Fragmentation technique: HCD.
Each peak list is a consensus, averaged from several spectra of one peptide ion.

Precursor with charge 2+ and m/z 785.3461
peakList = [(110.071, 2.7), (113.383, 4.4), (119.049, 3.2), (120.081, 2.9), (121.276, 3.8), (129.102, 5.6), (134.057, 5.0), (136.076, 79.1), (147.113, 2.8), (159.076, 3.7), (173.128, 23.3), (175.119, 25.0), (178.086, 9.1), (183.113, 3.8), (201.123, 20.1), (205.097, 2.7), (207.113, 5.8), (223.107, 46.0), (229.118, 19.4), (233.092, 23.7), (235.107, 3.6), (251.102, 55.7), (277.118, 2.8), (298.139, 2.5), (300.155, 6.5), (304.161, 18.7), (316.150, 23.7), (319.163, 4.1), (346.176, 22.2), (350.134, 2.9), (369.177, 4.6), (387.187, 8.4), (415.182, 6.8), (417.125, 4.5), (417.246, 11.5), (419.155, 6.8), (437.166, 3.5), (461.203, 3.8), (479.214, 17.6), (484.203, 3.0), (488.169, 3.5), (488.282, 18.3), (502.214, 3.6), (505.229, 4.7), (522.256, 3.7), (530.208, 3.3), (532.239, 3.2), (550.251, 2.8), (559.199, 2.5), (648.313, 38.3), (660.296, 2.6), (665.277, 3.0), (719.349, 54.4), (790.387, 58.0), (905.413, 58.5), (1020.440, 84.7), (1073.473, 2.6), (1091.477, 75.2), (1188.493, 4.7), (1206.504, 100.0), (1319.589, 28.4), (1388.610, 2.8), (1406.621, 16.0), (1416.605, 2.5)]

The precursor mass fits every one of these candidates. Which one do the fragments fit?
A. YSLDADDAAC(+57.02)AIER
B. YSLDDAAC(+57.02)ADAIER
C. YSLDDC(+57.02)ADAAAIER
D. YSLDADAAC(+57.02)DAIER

A, that is, YSLDADDAAC(+57.02)AIER. Number of matched b and y ions: 18 for A, 13 for B, 11 for C and 15 for D.

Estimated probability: 0.99
Explained peaks: {"175.119": "y1", "304.161": "y2", "417.246": "y3", "488.282": "y4", "648.313": "y5", "719.349": "y6", "790.387": "y7", "905.413": "y8", "1020.440": "y9", "1091.477": "y10", "1206.504": "y11", "1319.589": "y12", "660.296": "y12++", "1406.621": "y13", "251.102": "b2", "479.214": "b4", "550.251": "b5", "665.277": "b6", "387.187": "y7-NH3++", "502.214": "y9-NH3++", "1073.473": "y10-H2O", "1188.493": "y11-H2O", "1388.610": "y13-H2O", "233.092": "b2-H2O", "346.176": "b3-H2O", "461.203": "b4-H2O", "532.239": "b5-H2O", "223.107": "a2", "522.256": "a5", "173.128": "internal-SL-CO", "183.113": "internal-SL-H2O", "201.123": "internal-SL", "229.118": "internal-LD", "298.139": "internal-SLD-H2O", "300.155": "internal-LDA", "316.150": "internal-SLD", "415.182": "internal-LDAD", "417.125": "internal-DADD", "136.076": "imm(Y)"}